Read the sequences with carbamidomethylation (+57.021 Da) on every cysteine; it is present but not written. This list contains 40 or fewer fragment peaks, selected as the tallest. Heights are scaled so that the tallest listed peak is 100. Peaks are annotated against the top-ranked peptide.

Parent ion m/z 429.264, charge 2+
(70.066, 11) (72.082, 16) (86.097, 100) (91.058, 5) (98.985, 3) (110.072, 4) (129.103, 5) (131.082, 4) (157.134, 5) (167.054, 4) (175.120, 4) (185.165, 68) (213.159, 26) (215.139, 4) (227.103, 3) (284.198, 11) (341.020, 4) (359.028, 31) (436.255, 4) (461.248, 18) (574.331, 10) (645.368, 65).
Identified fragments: 175.120 = y1, 461.248 = y4, 574.331 = y5, 645.368 = y6, 213.159 = b2, 284.198 = b3, 185.165 = a2, 215.139 = internal IT, 72.082 = immonium V, 86.097 = immonium L/I
Best candidate: IVAITQGR
P(correct): 0.99
Next best: nothing close
Formula: C37H68N12O11
Calculated monoisotopic mass: 856.5131 Da
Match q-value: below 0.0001

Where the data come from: Sample: Microbacterium sp. Sample conditions: strain: Viu2A. Enzymatic digestion was performed using trypsin. Run on Q Exactive HF.